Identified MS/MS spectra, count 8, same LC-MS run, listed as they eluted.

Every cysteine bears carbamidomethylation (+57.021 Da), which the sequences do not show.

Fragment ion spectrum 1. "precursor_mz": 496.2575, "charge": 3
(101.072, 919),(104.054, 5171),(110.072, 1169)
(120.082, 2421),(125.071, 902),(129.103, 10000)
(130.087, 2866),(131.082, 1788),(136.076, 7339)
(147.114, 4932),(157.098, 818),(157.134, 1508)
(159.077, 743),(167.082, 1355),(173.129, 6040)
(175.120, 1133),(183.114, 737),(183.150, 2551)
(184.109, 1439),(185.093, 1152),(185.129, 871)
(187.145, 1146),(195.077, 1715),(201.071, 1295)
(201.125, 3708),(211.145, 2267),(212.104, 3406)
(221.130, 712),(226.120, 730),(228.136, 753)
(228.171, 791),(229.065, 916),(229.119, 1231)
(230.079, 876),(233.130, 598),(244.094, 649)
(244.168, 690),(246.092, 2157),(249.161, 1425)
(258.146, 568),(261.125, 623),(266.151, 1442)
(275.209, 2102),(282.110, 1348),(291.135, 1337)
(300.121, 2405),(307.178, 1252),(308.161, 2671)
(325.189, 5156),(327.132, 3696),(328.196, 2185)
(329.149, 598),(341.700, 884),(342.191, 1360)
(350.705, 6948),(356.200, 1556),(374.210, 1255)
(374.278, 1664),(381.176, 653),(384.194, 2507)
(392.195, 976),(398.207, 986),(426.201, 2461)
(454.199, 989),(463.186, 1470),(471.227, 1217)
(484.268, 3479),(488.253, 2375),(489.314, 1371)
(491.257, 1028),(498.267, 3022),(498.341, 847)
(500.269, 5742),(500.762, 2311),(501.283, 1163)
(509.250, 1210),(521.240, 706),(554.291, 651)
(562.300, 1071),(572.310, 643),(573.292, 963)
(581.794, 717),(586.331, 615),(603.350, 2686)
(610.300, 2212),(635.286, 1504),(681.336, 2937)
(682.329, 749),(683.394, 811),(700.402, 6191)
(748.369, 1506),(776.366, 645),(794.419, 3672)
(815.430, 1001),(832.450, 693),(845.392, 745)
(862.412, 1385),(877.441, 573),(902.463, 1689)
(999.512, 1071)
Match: NPIYPSDPNDVKK
Confidence: confident
Fragment ions: 129.103 [y(1)-H2O+]; 130.087 [y(1)-NH3+]; 136.076 [imm(Y)]; 147.114 [y(1)+]; 184.109 [a(2)+]; 195.077 [b(2)-NH3+]; 212.104 [b(2)+]; 275.209 [y(2)+]; 282.110 [int. PSD-H2O]; 300.121 [int. PSD]; 307.178 [b(3)-H2O+]; 308.161 [b(3)-NH3+]; 325.189 [b(3)+]; 327.132 [int. DPN]; 329.149 [int. NDV]; 341.700 [y(6)-H2O++]; 342.191 [y(6)-NH3++]; 350.705 [y(6)++]; 374.210 [int. PIY]; 374.278 [y(3)+]; 426.201 [int. PNDV]; 463.186 [int. YPSD]; 471.227 [b(4)-NH3+]; 488.253 [b(4)+]; 491.257 [y(9)-H2O++]; 581.794 [y(10)++]; 603.350 [y(5)+]; 700.402 [y(6)+]; 815.430 [y(7)+]; 902.463 [y(8)+]; 999.512 [y(9)+]
Probably co-isolated: MNLNENMK/2 at m/z 497.23, with 246.092 [b(2)+]; 521.240 [y(4)+]; 635.286 [y(5)+]; 748.369 [y(6)+]; 862.412 [y(7)+]

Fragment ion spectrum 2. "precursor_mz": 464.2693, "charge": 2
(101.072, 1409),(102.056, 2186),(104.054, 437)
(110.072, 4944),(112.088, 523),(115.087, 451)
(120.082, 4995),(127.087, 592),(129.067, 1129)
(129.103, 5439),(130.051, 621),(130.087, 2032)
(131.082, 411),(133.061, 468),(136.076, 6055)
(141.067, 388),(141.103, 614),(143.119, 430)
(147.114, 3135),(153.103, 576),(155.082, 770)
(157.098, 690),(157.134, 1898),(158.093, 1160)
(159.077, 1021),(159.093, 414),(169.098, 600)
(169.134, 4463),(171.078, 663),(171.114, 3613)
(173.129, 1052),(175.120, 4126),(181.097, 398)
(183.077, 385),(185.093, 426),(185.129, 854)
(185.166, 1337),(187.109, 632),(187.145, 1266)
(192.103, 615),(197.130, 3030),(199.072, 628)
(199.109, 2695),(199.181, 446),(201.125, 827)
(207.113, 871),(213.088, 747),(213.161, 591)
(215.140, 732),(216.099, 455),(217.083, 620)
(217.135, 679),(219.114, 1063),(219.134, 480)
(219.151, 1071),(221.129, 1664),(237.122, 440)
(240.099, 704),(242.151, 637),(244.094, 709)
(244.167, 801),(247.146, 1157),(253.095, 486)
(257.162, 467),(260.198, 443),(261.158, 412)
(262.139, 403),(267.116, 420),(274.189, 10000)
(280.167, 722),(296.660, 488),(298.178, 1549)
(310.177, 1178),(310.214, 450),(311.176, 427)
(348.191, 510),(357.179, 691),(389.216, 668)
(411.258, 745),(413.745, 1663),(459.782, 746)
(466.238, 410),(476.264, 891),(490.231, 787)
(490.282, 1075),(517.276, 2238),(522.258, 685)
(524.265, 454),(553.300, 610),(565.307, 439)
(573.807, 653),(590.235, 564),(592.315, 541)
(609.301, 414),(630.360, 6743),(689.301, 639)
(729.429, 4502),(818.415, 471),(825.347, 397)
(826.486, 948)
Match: TPVLQDVR
Confidence: confident
Fragment ions: 101.072 [imm(Q)]; 112.088 [imm(R-NH3)]; 158.093 [y(1)-NH3+]; 171.114 [a(2)+]; 175.120 [y(1)+]; 181.097 [b(2)-H2O+]; 199.109 [b(2)+]; 257.162 [y(2)-NH3+]; 274.189 [y(2)+]; 280.167 [b(3)-H2O+]; 298.178 [b(3)+]; 310.214 [int. PVL]; 357.179 [int. LQD]; 389.216 [y(3)+]; 411.258 [b(4)+]; 413.745 [y(7)++]; 517.276 [y(4)+]; 553.300 [int. PVLQD]; 630.360 [y(5)+]; 729.429 [y(6)+]; 826.486 [y(7)+]

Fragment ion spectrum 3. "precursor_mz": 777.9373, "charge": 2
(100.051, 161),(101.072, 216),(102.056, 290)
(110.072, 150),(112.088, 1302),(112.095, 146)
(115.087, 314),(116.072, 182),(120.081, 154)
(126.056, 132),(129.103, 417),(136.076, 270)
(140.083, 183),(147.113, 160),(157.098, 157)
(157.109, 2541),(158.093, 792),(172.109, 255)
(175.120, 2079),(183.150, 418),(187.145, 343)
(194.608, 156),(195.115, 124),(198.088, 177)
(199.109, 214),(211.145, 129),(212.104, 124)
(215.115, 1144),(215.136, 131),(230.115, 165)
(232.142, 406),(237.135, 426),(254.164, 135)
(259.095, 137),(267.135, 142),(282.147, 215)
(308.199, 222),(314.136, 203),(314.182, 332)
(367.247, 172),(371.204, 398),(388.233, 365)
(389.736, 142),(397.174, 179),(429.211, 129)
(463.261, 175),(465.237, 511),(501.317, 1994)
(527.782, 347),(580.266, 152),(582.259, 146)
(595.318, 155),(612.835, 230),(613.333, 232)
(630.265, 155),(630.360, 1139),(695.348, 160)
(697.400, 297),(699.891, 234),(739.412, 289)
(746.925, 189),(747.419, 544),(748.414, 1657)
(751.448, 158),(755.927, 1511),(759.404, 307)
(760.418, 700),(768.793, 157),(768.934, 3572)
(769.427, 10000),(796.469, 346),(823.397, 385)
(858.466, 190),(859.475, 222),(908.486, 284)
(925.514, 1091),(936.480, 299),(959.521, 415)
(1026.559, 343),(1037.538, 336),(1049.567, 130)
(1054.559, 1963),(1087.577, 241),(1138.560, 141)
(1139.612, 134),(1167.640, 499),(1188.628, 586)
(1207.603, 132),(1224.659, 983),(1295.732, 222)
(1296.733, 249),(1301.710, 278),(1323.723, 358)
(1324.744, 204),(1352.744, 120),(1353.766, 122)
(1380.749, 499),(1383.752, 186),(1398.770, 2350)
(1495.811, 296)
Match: RPITQTVEELGVGR
Confidence: confident
Fragment ions: 101.072 [imm(Q)]; 102.056 [imm(E)]; 112.088 [imm(R-NH3)]; 129.103 [int. GV-CO]; 157.098 [int. GV]; 157.109 [y(1)-H2O+]; 158.093 [y(1)-NH3+]; 175.120 [y(1)+]; 183.150 [int. PI-CO]; 211.145 [int. PI]; 212.104 [int. TQ-H2O]; 215.115 [y(2)-NH3+]; 230.115 [int. TQ]; 232.142 [y(2)+]; 237.135 [b(2)-NH3+]; 254.164 [b(2)+]; 259.095 [int. EE]; 314.182 [y(3)-NH3+]; 367.247 [b(3)+]; 371.204 [y(4)-NH3+]; 388.233 [y(4)+]; 389.736 [b(7)-H2O++]; 463.261 [b(8)++]; 501.317 [y(5)+]; 527.782 [b(9)++]; 612.835 [b(11)++]; 613.333 [y(6)-NH3+]; 630.360 [y(6)+]; 697.400 [b(6)+]; 699.891 [y(13)++]; 759.404 [y(7)+]; 768.934 [prec-H2O++]; 769.427 [prec-NH3++]; 796.469 [b(7)+]; 858.466 [y(8)+]; 908.486 [b(8)-NH3+]; 925.514 [b(8)+]; 959.521 [y(9)+]; 1026.559 [a(9)+]; 1037.538 [b(9)-NH3+]; 1054.559 [b(9)+]; 1087.577 [y(10)+]; 1167.640 [b(10)+]; 1188.628 [y(11)+]; 1224.659 [b(11)+]; 1295.732 [a(12)+]; 1296.733 [a(12)+ M+1]; 1301.710 [y(12)+]; 1323.723 [b(12)+]; 1380.749 [b(13)+]; 1398.770 [y(13)+]

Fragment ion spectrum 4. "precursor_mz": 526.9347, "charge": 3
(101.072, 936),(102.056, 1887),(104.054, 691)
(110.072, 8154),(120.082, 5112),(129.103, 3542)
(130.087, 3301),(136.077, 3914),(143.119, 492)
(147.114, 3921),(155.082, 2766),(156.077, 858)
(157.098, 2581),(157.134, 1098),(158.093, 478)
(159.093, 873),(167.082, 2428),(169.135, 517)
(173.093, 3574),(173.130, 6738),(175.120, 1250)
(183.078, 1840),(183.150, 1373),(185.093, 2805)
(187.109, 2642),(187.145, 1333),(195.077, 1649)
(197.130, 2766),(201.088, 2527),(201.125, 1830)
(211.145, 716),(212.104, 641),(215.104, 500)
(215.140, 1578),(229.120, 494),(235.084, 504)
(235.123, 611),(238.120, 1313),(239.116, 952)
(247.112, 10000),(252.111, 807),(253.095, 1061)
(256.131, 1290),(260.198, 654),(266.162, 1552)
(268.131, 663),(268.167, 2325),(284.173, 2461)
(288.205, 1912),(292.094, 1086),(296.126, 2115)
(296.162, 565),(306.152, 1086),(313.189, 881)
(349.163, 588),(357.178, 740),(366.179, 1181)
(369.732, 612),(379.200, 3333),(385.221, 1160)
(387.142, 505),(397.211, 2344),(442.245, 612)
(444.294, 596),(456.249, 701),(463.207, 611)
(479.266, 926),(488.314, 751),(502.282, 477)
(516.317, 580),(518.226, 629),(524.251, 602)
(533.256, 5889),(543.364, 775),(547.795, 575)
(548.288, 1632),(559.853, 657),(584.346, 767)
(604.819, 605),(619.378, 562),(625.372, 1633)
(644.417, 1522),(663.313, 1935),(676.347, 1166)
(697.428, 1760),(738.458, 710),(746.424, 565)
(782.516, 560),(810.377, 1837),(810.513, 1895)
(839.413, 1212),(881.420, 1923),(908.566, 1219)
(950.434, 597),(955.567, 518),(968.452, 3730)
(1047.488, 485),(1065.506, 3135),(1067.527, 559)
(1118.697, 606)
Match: EAITVPSAFDYTHK
Confidence: confident
Fragment ions: 102.056 [a(1)+]; 110.072 [imm(H)]; 120.082 [imm(F)]; 129.103 [y(1)-H2O+]; 130.087 [y(1)-NH3+]; 136.077 [imm(Y)]; 147.114 [y(1)+]; 173.093 [a(2)+]; 183.078 [b(2)-H2O+]; 201.088 [b(2)+]; 238.120 [int. PSA-H2O]; 256.131 [int. PSA]; 266.162 [y(2)-H2O+]; 284.173 [y(2)+]; 296.162 [b(3)-H2O+]; 385.221 [y(3)+]; 397.211 [b(4)-H2O+]; 518.226 [int. PSAFD]; 524.251 [y(9)-H2O++]; 533.256 [y(9)++]; 548.288 [y(4)+]; 663.313 [y(5)+]; 810.377 [y(6)+]; 881.420 [y(7)+]; 950.434 [y(8)-H2O+]; 968.452 [y(8)+]; 1047.488 [y(9)-H2O+]; 1065.506 [y(9)+]
Probably co-isolated: NPNHPIGILHDLIK/3 at m/z 527.64, with 212.104 [b(2)+]; 260.198 [y(2)+]; 463.207 [b(4)+]; 488.314 [y(4)+]; 625.372 [y(5)+]; 738.458 [y(6)+]; 908.566 [y(8)+]; 1118.697 [y(10)+]

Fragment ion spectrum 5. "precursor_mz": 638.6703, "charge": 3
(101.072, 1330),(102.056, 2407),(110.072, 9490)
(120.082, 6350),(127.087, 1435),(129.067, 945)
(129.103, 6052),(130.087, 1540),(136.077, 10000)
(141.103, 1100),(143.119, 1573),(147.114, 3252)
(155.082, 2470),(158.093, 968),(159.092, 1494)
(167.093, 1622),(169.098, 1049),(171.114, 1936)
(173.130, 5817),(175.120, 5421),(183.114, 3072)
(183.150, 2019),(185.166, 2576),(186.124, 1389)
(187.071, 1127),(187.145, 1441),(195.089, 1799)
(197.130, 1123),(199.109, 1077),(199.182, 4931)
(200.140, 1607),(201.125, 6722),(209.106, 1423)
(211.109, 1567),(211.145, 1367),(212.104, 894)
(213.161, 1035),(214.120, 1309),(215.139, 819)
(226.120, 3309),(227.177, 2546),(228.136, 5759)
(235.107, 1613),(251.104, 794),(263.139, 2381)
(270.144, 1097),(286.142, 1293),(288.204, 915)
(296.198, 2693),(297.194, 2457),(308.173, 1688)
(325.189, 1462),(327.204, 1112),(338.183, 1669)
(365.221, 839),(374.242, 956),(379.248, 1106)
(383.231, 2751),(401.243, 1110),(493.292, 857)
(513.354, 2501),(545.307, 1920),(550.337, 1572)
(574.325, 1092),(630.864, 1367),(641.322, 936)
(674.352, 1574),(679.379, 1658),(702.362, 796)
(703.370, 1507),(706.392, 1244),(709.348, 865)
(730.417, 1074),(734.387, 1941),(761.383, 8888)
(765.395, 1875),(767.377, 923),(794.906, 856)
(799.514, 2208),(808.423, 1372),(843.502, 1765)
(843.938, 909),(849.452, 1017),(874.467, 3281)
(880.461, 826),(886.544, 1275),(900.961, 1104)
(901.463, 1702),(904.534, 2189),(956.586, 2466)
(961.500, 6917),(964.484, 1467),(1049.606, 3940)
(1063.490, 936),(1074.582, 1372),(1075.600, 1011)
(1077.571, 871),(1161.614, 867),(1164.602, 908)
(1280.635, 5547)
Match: INVLGHPNNFEEYVLR
Confidence: confident
Fragment ions: 102.056 [imm(E)]; 110.072 [imm(H)]; 120.082 [imm(F)]; 136.077 [imm(Y)]; 158.093 [y(1)-NH3+]; 175.120 [y(1)+]; 200.140 [a(2)+]; 211.109 [b(2)-NH3+]; 228.136 [b(2)+]; 288.204 [y(2)+]; 308.173 [int. LGH]; 327.204 [b(3)+]; 550.337 [y(4)+]; 679.379 [y(5)+]; 709.348 [y(11)++]; 808.423 [y(6)+]; 843.938 [y(14)++]; 900.961 [y(15)++]; 901.463 [y(15)++ M+1]; 1280.635 [y(10)+]
Probably co-isolated: LSISISEAEVAR/2 at m/z 637.85, with 201.125 [b(2)+]; 401.243 [b(4)+]; 545.307 [y(5)+]; 674.352 [y(6)+]; 761.383 [y(7)+]; 874.467 [y(8)+]; 961.500 [y(9)+]; 1074.582 [y(10)+]; 1161.614 [y(11)+]

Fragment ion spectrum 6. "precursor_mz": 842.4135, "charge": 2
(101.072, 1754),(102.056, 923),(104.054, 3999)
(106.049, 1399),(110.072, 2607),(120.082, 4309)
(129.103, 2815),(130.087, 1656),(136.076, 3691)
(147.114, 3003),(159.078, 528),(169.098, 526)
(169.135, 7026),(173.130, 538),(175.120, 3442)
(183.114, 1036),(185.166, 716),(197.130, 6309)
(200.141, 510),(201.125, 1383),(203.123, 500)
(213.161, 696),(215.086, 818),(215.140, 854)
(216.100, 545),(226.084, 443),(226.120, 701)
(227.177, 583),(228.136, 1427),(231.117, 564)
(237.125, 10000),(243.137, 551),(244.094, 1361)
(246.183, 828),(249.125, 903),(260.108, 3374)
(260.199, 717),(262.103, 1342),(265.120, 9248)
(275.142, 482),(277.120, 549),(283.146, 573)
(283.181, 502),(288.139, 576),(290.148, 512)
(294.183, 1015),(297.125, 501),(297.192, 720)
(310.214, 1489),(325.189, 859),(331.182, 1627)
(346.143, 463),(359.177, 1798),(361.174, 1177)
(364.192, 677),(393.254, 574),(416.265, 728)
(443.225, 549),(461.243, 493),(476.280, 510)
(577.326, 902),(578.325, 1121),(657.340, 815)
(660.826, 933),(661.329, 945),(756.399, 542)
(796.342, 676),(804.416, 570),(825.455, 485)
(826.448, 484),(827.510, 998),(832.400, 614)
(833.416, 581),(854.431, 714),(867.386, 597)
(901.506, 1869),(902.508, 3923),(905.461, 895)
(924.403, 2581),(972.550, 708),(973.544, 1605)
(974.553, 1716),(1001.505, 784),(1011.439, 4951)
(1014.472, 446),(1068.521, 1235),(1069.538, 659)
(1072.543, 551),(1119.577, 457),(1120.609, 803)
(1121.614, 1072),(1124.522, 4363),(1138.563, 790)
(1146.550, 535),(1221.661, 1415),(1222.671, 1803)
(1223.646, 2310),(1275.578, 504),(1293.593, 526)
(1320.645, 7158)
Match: TYVPVLSGANMNFDR
Confidence: confident
Fragment ions: 104.054 [imm(M)]; 120.082 [imm(F)]; 136.076 [imm(Y)]; 175.120 [y(1)+]; 216.100 [int. SGA]; 237.125 [a(2)+]; 265.120 [b(2)+]; 290.148 [y(2)+]; 310.214 [int. PVL]; 364.192 [b(3)+]; 461.243 [b(4)+]; 660.826 [y(12)++]; 661.329 [y(12)++ M+1]; 796.342 [y(6)+]; 833.416 [prec-H2O++]; 867.386 [y(7)+]; 924.403 [y(8)+]; 1011.439 [y(9)+]; 1124.522 [y(10)+]; 1320.645 [y(12)+]

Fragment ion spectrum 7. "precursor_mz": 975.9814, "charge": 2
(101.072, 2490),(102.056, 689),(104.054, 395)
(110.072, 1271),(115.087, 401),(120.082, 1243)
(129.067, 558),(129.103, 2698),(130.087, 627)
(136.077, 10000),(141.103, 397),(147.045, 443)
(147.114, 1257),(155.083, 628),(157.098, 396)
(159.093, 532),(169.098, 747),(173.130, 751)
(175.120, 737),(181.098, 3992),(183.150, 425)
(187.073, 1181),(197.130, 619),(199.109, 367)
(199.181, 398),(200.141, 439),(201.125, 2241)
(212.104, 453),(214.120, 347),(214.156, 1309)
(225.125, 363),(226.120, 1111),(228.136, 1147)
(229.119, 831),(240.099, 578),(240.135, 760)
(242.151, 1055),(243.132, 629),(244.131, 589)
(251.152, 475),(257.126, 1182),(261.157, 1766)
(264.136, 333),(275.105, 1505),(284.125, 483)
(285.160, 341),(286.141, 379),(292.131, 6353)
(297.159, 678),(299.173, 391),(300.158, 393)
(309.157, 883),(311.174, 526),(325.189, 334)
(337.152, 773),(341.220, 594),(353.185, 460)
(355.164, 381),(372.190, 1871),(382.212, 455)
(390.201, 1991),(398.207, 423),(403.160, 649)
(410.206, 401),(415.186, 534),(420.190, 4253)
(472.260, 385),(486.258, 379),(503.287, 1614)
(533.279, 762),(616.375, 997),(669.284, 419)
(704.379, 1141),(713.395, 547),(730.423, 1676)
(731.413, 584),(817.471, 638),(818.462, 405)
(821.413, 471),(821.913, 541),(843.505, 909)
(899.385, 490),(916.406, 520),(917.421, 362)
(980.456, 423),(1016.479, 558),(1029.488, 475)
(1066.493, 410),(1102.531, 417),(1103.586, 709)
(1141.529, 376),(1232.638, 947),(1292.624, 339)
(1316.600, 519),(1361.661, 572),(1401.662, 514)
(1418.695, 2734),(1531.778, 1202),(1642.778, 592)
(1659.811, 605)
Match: YQQLGEEEMLNLIENK
Confidence: confident
Fragment ions: 101.072 [imm(Q)]; 102.056 [imm(E)]; 104.054 [imm(M)]; 129.103 [y(1)-H2O+]; 130.087 [y(1)-NH3+]; 136.077 [imm(Y)]; 147.114 [y(1)+]; 187.073 [int. GE]; 200.141 [int. LN-CO]; 214.156 [int. QL-CO]; 228.136 [int. LN]; 242.151 [int. QL]; 244.131 [y(2)-NH3+]; 257.126 [int. QQ]; 261.157 [y(2)+]; 264.136 [a(2)+]; 275.105 [b(2)-NH3+]; 292.131 [b(2)+]; 299.173 [int. QLG]; 300.158 [int. LGE]; 341.220 [int. LNL]; 372.190 [y(3)-H2O+]; 390.201 [y(3)+]; 403.160 [b(3)-NH3+]; 420.190 [b(3)+]; 472.260 [int. MLNL]; 486.258 [y(4)-NH3+]; 503.287 [y(4)+]; 533.279 [b(4)+]; 616.375 [y(5)+]; 713.395 [y(6)-NH3+]; 730.423 [y(6)+]; 821.413 [y(14)-H2O++]; 821.913 [y(14)-NH3++]; 843.505 [y(7)+]; 1103.586 [y(9)+]; 1232.638 [y(10)+]; 1361.661 [y(11)+]; 1401.662 [y(12)-NH3+]; 1418.695 [y(12)+]; 1531.778 [y(13)+]

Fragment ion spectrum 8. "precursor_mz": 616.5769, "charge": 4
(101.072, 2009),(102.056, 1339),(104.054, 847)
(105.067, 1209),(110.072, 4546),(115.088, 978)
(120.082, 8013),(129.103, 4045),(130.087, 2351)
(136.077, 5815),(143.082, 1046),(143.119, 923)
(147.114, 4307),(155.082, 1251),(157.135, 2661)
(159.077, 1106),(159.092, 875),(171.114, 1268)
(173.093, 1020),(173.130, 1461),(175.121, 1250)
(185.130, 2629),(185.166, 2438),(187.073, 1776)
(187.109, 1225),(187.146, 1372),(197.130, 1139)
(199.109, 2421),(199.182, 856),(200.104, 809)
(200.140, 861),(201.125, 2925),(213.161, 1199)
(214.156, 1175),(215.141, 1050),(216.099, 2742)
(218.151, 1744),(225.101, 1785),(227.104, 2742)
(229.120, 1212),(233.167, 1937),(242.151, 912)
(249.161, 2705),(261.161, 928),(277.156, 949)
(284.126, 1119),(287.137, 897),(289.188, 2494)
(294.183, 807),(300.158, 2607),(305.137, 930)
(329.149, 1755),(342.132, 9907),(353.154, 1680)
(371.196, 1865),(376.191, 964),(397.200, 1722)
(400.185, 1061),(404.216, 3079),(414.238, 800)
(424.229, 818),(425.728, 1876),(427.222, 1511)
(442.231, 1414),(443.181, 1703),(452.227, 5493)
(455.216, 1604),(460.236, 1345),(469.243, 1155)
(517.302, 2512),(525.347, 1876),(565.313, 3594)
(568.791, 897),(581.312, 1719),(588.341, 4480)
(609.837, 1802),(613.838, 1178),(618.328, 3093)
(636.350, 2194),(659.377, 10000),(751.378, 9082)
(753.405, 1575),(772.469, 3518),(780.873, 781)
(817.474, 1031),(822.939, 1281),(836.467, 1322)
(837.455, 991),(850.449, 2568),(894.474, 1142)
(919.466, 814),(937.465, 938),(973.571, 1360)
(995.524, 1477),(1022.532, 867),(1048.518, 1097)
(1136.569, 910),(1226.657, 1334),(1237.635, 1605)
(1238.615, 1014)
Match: HSQVLADVSQATPEDIIAAIDAAK
Confidence: confident
Fragment ions: 101.072 [imm(Q)]; 102.056 [imm(E)]; 110.072 [imm(H)]; 115.088 [int. AA-CO]; 129.103 [y(1)-H2O+]; 130.087 [y(1)-NH3+]; 143.082 [int. AA]; 147.114 [y(1)+]; 155.082 [int. AT-H2O]; 157.135 [int. LA-CO]; 159.077 [int. AD-CO]; 171.114 [int. TP-CO]; 173.093 [int. AT]; 185.130 [int. LA]; 185.166 [int. VL-CO]; 187.073 [int. AD]; 187.109 [int. VS]; 199.109 [int. TP]; 200.104 [int. QA]; 200.140 [y(2)-H2O+]; 201.125 [y(2)-NH3+]; 213.161 [int. VL]; 216.099 [int. SQ]; 218.151 [y(2)+]; 225.101 [b(2)+]; 227.104 [int. PE]; 229.120 [int. DI]; 287.137 [int. SQA]; 289.188 [y(3)+]; 300.158 [int. LAD]; 342.132 [int. PED]; 353.154 [b(3)+]; 371.196 [int. AAID]; 376.191 [b(7)++]; 404.216 [y(4)+]; 424.229 [a(4)+]; 425.728 [b(8)++]; 443.181 [int. TPED]; 452.227 [b(4)+]; 455.216 [int. PEDI]; 460.236 [b(9)-H2O++]; 469.243 [b(9)++]; 517.302 [y(5)+]; 565.313 [b(5)+]; 568.791 [b(11)++]; 588.341 [y(6)+]; 613.838 [y(12)++]; 636.350 [b(6)+]; 659.377 [y(7)+]; 751.378 [b(7)+]; 772.469 [y(8)+]; 780.873 [b(15)-H2O++]; 850.449 [b(8)+]; 919.466 [b(9)-H2O+]; 1048.518 [b(10)-NH3+]; 1136.569 [b(11)+]; 1226.657 [y(12)+]; 1237.635 [b(12)+]

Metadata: Sample organism: Candida albicans. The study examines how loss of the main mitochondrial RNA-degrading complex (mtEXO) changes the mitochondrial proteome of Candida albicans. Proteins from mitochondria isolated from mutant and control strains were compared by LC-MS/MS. Experimental condition: material: isolated mitochondria; extract: FASP trypsin digest. The digesting enzyme was trypsin. Run on LTQ Orbitrap Elite, fragmented with HCD.